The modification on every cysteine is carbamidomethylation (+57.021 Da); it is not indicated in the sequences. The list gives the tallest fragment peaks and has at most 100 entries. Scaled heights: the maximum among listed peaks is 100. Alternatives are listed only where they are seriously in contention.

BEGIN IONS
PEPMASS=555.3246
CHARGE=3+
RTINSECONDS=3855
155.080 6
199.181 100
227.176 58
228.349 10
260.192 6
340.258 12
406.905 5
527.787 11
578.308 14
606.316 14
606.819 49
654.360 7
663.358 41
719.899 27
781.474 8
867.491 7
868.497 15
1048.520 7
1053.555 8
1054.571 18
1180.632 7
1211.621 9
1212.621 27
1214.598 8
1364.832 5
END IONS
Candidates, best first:
  LLLLGTGESGKSTFIK (prob. 0.90)
Modifications: none
Chemical formula: C76H130N18O23
Monoisotopic mass: 1662.9556 Da
Mass error: -2.2 ppm
Intensity explained: 43%
Bonds covered: 5 of 15
Observed mass: 1662.952 Da
Order not shown by the fragments: G5-T6, G7-E8, S9-K16
Ion assignments: 199.18 a(2), 227.18 b(2), 606.32 y(12)++, 340.26 b(3), 1211.62 y(12), 1053.56 y(10), 867.49 y(8)

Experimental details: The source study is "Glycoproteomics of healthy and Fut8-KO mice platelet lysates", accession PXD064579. Taxonomy: Mus musculus. Experimental condition: material: platelet lysate; extract: HILIC glycopeptide enrichment of tryptic peptides. For digestion, trypsin was used. Acquisition: HCD on Orbitrap Exploris 480.